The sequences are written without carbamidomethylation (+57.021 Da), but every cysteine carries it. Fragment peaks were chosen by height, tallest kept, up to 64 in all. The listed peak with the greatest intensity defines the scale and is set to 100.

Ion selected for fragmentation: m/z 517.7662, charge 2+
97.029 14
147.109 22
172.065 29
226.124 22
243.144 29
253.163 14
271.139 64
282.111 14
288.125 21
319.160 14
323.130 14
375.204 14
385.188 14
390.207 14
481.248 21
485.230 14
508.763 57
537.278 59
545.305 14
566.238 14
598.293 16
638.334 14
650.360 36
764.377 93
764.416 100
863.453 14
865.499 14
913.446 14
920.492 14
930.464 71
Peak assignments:
| m/z | ion |
|---|---|
| 271.139 | b3 |
| 508.763 | p-H2O++ |
| 650.360 | y6 |
| 243.144 | a3 |
| 481.248 | b5-NH3 |
| 319.160 | y3 |
| 375.204 | internal NLF |
| 385.188 | b4 |
| 863.453 | y8 |
| 920.492 | y9 |
Assignment: NGVNLFAGDK [almost certain]
Elemental formula: C45H71N13O15
Calculated mass: 1033.5193 Da
Matched intensity: 32%
Organism: Escherichia coli
Precursor neutral mass: 1033.518 Da

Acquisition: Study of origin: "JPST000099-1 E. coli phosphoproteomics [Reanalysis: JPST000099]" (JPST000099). Sample source (organism): Escherichia coli. The sample: extract: phosphopeptide enrichment. Protease: trypsin. The measurements were made on TripleTOF 5600.